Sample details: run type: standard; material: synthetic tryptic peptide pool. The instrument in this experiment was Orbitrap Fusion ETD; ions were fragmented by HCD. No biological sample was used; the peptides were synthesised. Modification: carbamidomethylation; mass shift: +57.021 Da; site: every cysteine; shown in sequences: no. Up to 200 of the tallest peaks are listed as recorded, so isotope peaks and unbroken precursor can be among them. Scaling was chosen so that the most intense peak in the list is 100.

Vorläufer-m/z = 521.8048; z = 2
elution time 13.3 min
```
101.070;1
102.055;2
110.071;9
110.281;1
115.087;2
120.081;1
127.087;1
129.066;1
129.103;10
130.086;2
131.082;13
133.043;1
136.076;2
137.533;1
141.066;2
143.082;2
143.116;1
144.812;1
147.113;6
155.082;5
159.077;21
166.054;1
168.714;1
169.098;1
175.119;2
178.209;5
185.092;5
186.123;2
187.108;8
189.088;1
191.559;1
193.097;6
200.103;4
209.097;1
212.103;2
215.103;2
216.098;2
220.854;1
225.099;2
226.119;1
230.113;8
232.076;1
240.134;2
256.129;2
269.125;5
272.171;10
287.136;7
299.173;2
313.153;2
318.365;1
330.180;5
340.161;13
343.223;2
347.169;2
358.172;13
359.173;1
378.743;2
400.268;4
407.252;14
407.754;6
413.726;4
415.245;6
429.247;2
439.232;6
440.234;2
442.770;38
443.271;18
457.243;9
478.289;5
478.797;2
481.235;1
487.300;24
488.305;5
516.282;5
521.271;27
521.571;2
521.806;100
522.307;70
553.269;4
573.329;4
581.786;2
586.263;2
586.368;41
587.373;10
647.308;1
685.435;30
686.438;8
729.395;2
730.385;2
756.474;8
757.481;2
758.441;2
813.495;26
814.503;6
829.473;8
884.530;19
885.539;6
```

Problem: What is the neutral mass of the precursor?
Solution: M = (m/z − 1.00728) × 2 = 1041.595 Da.

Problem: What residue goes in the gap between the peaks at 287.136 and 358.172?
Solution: Difference 71.036, in line with alanine (A) (residue mass 71.037).

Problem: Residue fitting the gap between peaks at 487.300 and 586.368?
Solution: The gap amounts to 99.068; the matching residue is valine (V) at residue mass 99.068.

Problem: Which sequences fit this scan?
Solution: SAAGAVVSKPR (99%)

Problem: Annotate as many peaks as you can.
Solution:
175.12	y1
272.17	y2
400.27	y3
487.30	y4
586.37	y5
685.44	y6
343.22	y6 2+
756.47	y7
378.74	y7 2+
813.50	y8
407.25	y8 2+
884.53	y9
442.77	y9 2+
478.29	y10 2+
159.08	b2
230.11	b3
287.14	b4
358.17	b5
457.24	b6
141.07	b2-H2O
212.10	b3-H2O
269.13	b4-H2O
340.16	b5-H2O
439.23	b6-H2O
131.08	a2
330.18	a5
429.25	a6
521.81	precursor 2+
101.07	internal-AG-CO
115.09	internal-AA-CO
129.07	internal-AG
143.08	internal-AA
169.10	internal-VS-H2O
187.11	internal-VS
200.10	internal-AAG
299.17	internal-AGAV
359.17	b5 M+1
407.75	y8 2+ M+1
440.23	b6-H2O M+1
443.27	y9 2+ M+1
478.80	y10 2+ M+1
488.31	y4 M+1
522.31	precursor 2+ M+1
587.37	y5 M+1
686.44	y6 M+1
757.48	y7 M+1
814.50	y8 M+1
885.54	y9 M+1